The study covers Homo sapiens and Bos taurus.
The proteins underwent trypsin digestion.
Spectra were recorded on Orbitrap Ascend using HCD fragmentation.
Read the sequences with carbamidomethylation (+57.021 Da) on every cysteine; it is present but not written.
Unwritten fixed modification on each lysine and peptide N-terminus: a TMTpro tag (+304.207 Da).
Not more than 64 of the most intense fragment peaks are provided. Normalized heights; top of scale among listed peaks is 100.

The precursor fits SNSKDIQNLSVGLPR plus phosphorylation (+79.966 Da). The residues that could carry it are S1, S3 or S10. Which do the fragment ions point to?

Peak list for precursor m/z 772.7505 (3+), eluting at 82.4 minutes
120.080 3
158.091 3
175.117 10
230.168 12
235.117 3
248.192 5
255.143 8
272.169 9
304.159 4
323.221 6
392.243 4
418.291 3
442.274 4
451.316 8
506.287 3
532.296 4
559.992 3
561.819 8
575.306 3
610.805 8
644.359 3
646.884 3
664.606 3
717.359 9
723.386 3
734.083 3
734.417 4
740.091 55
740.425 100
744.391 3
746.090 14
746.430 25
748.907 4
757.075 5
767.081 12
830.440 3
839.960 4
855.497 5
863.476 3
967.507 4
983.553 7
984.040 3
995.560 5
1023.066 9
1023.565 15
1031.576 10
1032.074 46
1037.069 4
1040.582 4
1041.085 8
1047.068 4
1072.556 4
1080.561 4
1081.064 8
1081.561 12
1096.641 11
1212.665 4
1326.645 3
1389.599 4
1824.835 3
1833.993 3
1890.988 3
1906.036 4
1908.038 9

Site: S3. Peptide: SNS[Phospho]KDIQNLSVGLPR. b1 at 392.243 and b2 at 506.287 can be explained by S3 but not by S1. What is seen for b5²⁺ at 610.805, y9 at 983.553 and y10 at 1096.641 fits S3 and does not fit S10.

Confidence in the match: secure
Peak labels: {"740.425": "p-H3PO4³⁺+i", "740.091": "p-H3PO4³⁺", "767.081": "p-NH3³⁺", "1096.641": "y10", "175.117": "y1", "272.169": "y2", "610.805": "b5²⁺", "561.819": "b5-H3PO4²⁺", "255.143": "y2-NH3", "983.553": "y9", "855.497": "y8", "442.274": "y4", "392.243": "b1", "575.306": "b3-H3PO4", "506.287": "b2", "158.091": "y1-NH3"}